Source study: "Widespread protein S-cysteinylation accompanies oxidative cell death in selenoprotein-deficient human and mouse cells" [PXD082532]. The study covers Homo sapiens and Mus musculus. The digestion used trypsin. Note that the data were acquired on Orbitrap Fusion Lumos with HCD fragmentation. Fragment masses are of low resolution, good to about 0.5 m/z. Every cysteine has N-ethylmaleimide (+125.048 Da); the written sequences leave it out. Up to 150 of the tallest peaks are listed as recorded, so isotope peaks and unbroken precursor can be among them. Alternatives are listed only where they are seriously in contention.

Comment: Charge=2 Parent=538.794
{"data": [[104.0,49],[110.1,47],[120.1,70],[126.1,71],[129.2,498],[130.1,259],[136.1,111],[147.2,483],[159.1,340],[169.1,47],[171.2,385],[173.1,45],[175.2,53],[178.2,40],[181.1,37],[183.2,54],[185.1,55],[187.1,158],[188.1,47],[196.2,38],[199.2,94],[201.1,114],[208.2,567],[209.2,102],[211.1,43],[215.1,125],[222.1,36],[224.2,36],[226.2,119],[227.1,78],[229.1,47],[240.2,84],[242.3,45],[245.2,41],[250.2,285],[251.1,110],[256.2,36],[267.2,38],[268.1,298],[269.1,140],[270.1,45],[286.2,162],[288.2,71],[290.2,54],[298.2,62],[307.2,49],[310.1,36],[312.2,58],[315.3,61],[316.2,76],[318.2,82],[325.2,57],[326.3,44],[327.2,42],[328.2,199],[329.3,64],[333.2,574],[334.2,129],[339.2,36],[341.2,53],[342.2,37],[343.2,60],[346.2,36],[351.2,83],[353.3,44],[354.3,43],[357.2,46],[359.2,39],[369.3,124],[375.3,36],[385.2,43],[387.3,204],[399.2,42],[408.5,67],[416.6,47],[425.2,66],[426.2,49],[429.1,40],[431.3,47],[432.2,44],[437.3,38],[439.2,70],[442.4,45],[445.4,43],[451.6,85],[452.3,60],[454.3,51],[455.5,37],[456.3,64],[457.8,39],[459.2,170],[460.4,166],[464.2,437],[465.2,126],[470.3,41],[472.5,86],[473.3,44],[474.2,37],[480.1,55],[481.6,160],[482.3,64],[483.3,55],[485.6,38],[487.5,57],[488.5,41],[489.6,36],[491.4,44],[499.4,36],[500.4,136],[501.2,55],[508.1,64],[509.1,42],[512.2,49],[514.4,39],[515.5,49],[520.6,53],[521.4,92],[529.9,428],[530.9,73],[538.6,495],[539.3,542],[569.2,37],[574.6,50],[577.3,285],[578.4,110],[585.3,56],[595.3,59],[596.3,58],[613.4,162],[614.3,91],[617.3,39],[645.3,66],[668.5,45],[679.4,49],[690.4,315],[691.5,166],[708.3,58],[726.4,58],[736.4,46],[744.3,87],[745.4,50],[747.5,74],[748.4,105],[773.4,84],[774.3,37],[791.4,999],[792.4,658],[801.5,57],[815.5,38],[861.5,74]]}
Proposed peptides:
1. (ac)-DKTIIMWK (moderate, 80%)
Measured neutral mass: 1075.573 Da
Interpreted peaks: [(147.2, "y1 +K"), (333.2, "y2 +W"), (464.2, "y3 +M"), (577.3, "y4 +I"), (690.4, "y5 +I"), (791.4, "y6 +T"), (286.2, "b2 +(ac)-DK"), (387.3, "b3 +T"), (500.4, "b4 +I"), (613.4, "b5 +I"), (744.3, "b6 +M"), (129.2, "y1-H2O"), (268.1, "b2-H2O"), (369.3, "b3-H2O"), (726.4, "b6-H2O"), (359.2, "a3"), (529.9, "precursor-H2O^2"), (104.0, "M immonium"), (159.1, "W immonium"), (465.2, "y3 M+1"), (501.2, "b4 M+1"), (578.4, "y4 M+1"), (691.5, "y5 M+1"), (745.4, "b6 M+1"), (792.4, "y6 M+1")]